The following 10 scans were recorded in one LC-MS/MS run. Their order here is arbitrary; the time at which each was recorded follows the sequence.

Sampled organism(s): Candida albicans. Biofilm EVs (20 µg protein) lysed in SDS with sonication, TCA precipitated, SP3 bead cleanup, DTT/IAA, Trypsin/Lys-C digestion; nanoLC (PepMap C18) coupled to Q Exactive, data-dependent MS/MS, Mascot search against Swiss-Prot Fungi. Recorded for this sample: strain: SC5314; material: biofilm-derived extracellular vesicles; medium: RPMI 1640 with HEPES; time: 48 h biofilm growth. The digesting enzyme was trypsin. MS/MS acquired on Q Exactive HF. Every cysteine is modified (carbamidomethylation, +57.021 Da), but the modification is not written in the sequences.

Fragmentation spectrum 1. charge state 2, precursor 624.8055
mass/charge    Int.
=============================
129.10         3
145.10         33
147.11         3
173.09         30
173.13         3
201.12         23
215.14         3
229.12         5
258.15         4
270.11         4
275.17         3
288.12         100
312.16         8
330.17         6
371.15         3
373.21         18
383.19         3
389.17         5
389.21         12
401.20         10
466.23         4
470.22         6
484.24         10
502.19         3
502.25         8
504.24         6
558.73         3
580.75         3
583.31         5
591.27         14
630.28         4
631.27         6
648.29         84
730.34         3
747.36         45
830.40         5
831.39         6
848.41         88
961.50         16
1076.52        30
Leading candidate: TADITVGSDNQK
Estimated confidence: 0.99
Ions assigned: 129.10 is y1-H2O, 145.10 is a2, 147.11 is y1, 173.09 is b2, 173.13 is int TV-CO, 201.12 is int TV, 215.14 is int IT, 229.12 is int DI, 258.15 is y2-NH3, 270.11 is b3-H2O, 275.17 is y2, 288.12 is b3, 312.16 is int DIT-H2O, 330.17 is int DIT, 373.21 is a4, 383.19 is b4-H2O, 389.21 is y3, 401.20 is b4, 484.24 is b5-H2O, 502.25 is b5, 504.24 is y4, 583.31 is b6-H2O, 591.27 is y5, 630.28 is y6-H2O, 631.27 is y6-NH3, 648.29 is y6, 730.34 is y7-NH3, 747.36 is y7, 830.40 is y8-H2O, 831.39 is y8-NH3, 848.41 is y8, 961.50 is y9, 1076.52 is y10
RT: 33.4 min

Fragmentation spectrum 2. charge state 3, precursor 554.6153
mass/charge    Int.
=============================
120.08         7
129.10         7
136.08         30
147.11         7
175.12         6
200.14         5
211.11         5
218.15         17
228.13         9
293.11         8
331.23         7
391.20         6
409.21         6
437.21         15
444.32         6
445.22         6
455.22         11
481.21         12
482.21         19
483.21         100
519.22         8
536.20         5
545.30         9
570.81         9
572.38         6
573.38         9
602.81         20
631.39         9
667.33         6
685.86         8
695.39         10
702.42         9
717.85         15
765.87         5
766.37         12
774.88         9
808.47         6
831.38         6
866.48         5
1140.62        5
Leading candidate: INTEN(+0.98)GSHIFM(+15.99)ILR
Estimated confidence: 0.99
Ions assigned: 120.08 is F immonium, 175.12 is y1, 200.14 is a2, 211.11 is b2-NH3, 228.13 is b2, 445.22 is y11(3+), 545.30 is y9(2+), 570.81 is y10-CH4SO(2+), 602.81 is y10(2+), 631.39 is y5-CH4SO, 667.33 is y11(2+), 685.86 is y12-CH4SO(2+), 695.39 is y5, 717.85 is y12(2+), 765.87 is y13-H2O(2+), 766.37 is y13-NH3(2+), 774.88 is y13(2+), 808.47 is y6, 1140.62 is y10-CH4SO
RT: 61.2 min

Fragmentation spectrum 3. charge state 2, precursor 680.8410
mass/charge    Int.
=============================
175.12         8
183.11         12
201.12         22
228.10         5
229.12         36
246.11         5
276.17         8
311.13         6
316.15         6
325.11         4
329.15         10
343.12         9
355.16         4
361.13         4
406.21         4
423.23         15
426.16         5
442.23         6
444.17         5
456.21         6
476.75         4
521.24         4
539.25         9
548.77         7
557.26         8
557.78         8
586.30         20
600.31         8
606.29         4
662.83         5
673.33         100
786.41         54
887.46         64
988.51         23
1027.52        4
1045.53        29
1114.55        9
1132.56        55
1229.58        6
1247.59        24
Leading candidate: LDSGTTISYFTR
Estimated confidence: 0.99
Ions assigned: 175.12 is y1, 201.12 is a2, 228.10 is int SGT-H2O, 229.12 is b2, 246.11 is int SGT, 276.17 is y2, 316.15 is b3, 355.16 is b4-H2O, 361.13 is int DSGT, 406.21 is y3-NH3, 423.23 is y3, 456.21 is b5-H2O, 557.26 is b6-H2O, 557.78 is y10-H2O(2+), 586.30 is y4, 673.33 is y5, 786.41 is y6, 887.46 is y7, 988.51 is y8, 1027.52 is y9-H2O, 1045.53 is y9, 1114.55 is y10-H2O, 1132.56 is y10, 1229.58 is y11-H2O, 1247.59 is y11
RT: 57.0 min

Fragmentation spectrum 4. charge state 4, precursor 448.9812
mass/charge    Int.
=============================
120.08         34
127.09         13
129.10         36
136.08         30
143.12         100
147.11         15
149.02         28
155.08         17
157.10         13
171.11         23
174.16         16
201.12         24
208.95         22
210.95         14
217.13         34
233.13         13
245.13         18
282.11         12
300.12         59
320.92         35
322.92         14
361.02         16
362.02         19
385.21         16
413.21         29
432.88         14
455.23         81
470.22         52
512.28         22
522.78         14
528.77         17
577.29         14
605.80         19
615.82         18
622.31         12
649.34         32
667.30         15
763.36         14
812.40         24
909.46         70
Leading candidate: GLPSDIGPFPYHVHEK
Estimated confidence: 0.99
Ions assigned: 120.08 is F immonium, 127.09 is int GP-CO, 129.10 is y1-H2O, 136.08 is Y immonium, 143.12 is a2, 147.11 is y1, 155.08 is int GP, 171.11 is b2, 217.13 is int PF-CO, 245.13 is int PF, 282.11 is int PSD-H2O, 300.12 is int PSD, 413.21 is y3, 455.23 is y7(2+), 470.22 is b5, 512.28 is y4, 528.77 is y8(2+), 577.29 is y9(2+), 605.80 is y10(2+), 649.34 is y5, 812.40 is y6, 909.46 is y7
RT: 48.6 min

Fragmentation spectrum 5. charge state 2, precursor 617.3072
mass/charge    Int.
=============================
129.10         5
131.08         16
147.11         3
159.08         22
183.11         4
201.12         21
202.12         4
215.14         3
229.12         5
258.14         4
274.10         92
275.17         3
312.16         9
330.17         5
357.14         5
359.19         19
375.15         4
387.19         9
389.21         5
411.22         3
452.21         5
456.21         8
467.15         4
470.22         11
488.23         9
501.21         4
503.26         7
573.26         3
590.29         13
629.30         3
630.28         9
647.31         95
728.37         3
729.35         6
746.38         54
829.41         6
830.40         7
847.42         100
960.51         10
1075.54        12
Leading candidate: SADITVGSNNQK
Estimated confidence: 0.99
Ions assigned: 129.10 is y1-H2O, 131.08 is a2, 147.11 is y1, 159.08 is b2, 183.11 is int TV-H2O, 201.12 is int TV, 215.14 is int IT, 229.12 is int DI, 258.14 is y2-NH3, 274.10 is b3, 275.17 is y2, 312.16 is int DIT-H2O, 330.17 is int DIT, 359.19 is a4, 387.19 is b4, 389.21 is y3, 470.22 is b5-H2O, 488.23 is b5, 503.26 is y4, 573.26 is y5-NH3, 590.29 is y5, 629.30 is y6-H2O, 630.28 is y6-NH3, 647.31 is y6, 728.37 is y7-H2O, 729.35 is y7-NH3, 746.38 is y7, 829.41 is y8-H2O, 830.40 is y8-NH3, 847.42 is y8, 960.51 is y9, 1075.54 is y10
RT: 30.9 min

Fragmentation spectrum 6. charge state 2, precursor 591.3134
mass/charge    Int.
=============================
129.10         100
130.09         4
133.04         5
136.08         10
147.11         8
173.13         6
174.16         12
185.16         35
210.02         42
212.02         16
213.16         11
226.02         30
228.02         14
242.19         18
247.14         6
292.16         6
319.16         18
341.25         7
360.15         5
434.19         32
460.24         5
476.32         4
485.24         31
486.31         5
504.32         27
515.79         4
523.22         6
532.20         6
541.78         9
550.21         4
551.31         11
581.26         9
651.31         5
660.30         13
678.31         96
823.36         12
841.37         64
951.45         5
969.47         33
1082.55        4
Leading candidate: VLKYPFN(+0.98)GDK
Estimated confidence: 0.99
Ions assigned: 129.10 is y1-H2O, 130.09 is y1-NH3, 136.08 is Y immonium, 147.11 is y1, 185.16 is a2, 213.16 is b2, 242.19 is int LK, 292.16 is int KY, 319.16 is y3, 341.25 is b3, 360.15 is int PFN(+0.98), 434.19 is y4, 476.32 is a4, 485.24 is y8(2+), 486.31 is b4-H2O, 504.32 is b4, 523.22 is int YPFN(+0.98), 532.20 is int PFN(+0.98)GD, 541.78 is y9(2+), 581.26 is y5, 660.30 is y6-H2O, 678.31 is y6, 823.36 is y7-H2O, 841.37 is y7, 951.45 is y8-H2O, 969.47 is y8, 1082.55 is y9
RT: 44.4 min

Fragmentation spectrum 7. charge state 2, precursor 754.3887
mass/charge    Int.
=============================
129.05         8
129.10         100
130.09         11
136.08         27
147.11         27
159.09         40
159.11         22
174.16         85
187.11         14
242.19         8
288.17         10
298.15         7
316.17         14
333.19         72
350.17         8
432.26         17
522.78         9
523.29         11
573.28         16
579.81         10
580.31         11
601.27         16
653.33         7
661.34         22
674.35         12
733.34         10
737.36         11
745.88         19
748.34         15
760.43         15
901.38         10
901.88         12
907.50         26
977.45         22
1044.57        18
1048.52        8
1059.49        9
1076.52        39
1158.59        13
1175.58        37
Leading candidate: SVYNHFTQVVWK
Estimated confidence: 0.99
Ions assigned: 129.10 is y1-H2O, 130.09 is y1-NH3, 136.08 is Y immonium, 147.11 is y1, 159.09 is W immonium, 159.11 is a2, 187.11 is b2, 316.17 is y2-NH3, 333.19 is y2, 350.17 is b3, 432.26 is y3, 522.78 is y8(2+), 523.29 is y8(2+) 13C, 573.28 is a5, 579.81 is y9(2+), 580.31 is y9(2+) 13C, 601.27 is b5, 661.34 is y10(2+), 745.88 is precursor-NH3(2+), 748.34 is b6, 760.43 is y6, 907.50 is y7, 977.45 is b8, 1044.57 is y8, 1048.52 is a9, 1059.49 is b9-NH3, 1076.52 is b9, 1175.58 is b10
RT: 49.2 min

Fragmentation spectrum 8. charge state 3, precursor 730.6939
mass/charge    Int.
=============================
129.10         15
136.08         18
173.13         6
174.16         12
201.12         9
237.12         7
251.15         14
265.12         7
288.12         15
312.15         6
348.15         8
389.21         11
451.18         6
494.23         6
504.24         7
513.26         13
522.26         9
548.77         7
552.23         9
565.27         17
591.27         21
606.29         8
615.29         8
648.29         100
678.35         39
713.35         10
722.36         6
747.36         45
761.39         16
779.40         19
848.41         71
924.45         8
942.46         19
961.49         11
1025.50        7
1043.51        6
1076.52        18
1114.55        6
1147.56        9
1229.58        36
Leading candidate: LHNEAITYTADITVGSDNQK
Estimated confidence: 0.99
Ions assigned: 129.10 is y1-H2O, 136.08 is Y immonium, 173.13 is int TV-CO, 201.12 is int TV, 237.12 is int TY-CO, 251.15 is b2, 265.12 is int TY, 288.12 is int TAD, 389.21 is y3, 451.18 is int YTAD, 494.23 is b4, 504.24 is y4, 513.26 is b9-H2O(2+), 522.26 is b9(2+), 548.77 is b10-H2O(2+), 565.27 is b5, 591.27 is y5, 606.29 is b11-H2O(2+), 615.29 is b11(2+), 648.29 is y6, 678.35 is b6, 713.35 is b13-H2O(2+), 722.36 is b13(2+), 747.36 is y7, 761.39 is b7-H2O, 779.40 is b7, 848.41 is y8, 924.45 is b8-H2O, 942.46 is b8, 961.49 is y9, 1025.50 is b9-H2O, 1043.51 is b9, 1076.52 is y10, 1114.55 is b10, 1147.56 is y11, 1229.58 is b11
RT: 48.2 min

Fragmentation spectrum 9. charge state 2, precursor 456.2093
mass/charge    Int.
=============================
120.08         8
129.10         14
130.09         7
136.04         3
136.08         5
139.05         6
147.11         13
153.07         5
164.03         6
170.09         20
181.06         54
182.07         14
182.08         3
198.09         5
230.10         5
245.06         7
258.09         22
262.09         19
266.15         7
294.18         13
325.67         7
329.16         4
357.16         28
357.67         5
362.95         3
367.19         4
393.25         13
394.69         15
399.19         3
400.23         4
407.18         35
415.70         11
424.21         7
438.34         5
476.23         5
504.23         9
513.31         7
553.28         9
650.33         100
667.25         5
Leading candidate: NM(+15.99)PCVFK
Estimated confidence: 0.99
Ions assigned: 120.08 is F immonium, 129.10 is y1-H2O, 130.09 is y1-NH3, 147.11 is y1, 198.09 is b2-CH4SO, 245.06 is b2-NH3, 262.09 is b2, 294.18 is y2, 325.67 is y5(2+), 357.16 is int PCV, 367.19 is y6-CH4SO(2+), 393.25 is y3, 399.19 is y6(2+), 424.21 is precursor-CH4SO(2+), 504.23 is int PCVF, 553.28 is y4, 650.33 is y5
RT: 35.0 min

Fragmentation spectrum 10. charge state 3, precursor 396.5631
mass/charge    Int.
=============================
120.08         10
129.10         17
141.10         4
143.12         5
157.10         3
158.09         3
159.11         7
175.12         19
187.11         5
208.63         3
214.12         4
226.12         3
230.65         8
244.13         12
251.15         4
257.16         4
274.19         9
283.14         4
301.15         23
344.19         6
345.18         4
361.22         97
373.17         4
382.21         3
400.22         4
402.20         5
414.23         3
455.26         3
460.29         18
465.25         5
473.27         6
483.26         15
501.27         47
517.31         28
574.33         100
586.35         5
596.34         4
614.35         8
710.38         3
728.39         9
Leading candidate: KDTVGIGGVSVR
Estimated confidence: 0.98
Ions assigned: 129.10 is int VG-CO, 157.10 is int VG, 158.09 is y1-NH3, 159.11 is int VS-CO, 175.12 is y1, 187.11 is int VS, 214.12 is int GGV, 226.12 is b2-H2O, 230.65 is y4(2+), 244.13 is b2, 257.16 is y2-NH3, 274.19 is y2, 301.15 is int GGVS, 344.19 is y3-NH3, 345.18 is b3, 361.22 is y3, 373.17 is int DTVG, 414.23 is b9(2+), 460.29 is y4, 473.27 is a5, 483.26 is b5-H2O, 501.27 is b5, 517.31 is y5, 574.33 is y6, 586.35 is a6, 596.34 is b6-H2O, 614.35 is b6, 710.38 is b8-H2O, 728.39 is b8
RT: 38.6 min